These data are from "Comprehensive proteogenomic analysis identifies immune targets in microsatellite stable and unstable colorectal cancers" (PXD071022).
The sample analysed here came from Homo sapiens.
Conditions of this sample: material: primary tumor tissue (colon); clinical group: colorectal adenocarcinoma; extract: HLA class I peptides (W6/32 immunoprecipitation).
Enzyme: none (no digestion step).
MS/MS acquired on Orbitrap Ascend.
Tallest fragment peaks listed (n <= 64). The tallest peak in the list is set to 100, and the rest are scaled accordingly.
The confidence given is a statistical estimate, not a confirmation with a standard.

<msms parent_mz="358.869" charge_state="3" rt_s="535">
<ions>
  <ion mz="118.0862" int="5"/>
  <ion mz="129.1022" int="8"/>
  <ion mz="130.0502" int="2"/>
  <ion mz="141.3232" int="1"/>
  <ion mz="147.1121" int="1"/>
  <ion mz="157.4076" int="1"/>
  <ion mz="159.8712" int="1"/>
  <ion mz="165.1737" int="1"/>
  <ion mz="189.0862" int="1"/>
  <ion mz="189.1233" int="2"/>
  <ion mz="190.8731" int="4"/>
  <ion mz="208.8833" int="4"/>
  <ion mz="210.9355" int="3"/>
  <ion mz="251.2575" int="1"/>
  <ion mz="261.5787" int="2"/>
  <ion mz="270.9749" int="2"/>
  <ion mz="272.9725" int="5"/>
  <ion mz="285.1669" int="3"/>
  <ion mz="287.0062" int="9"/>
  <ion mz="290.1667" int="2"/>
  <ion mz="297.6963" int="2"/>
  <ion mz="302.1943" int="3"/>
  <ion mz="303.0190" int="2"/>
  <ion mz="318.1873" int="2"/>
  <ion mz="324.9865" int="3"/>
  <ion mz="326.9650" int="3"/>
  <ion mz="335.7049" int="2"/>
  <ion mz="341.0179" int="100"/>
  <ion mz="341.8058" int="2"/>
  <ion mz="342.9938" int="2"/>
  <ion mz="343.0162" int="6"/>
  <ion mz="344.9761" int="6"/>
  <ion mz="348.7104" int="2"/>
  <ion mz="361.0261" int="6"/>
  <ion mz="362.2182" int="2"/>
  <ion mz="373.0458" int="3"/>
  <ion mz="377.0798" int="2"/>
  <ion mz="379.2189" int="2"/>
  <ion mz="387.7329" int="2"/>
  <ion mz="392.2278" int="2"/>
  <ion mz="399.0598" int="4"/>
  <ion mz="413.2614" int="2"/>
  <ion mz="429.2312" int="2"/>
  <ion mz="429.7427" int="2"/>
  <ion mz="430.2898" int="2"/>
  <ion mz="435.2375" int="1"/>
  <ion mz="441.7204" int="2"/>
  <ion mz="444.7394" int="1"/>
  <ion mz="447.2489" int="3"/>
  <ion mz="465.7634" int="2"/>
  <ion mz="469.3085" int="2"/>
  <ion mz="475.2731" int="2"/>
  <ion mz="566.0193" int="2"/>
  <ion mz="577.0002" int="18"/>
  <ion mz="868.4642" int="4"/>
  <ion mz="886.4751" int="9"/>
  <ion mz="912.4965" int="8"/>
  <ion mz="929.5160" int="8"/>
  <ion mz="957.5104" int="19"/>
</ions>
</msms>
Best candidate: RQKKESEAV, confident, 99%
Elemental formula: C44H79N15O16 | Explained intensity: 19% | Cleavages seen: 6 of 8 | Source protein: Moesin (MSN, P26038) | Order not shown by the fragments: R1-Q2, K4-E5
Peak labels: y1 118.0862, y2 189.1233, b2 285.1669, b3 413.2614, b5 2+ 335.7049, b6 2+ 379.2189, b7 886.4751, b8 957.5104, b7-H2O 868.4642, a8 929.5160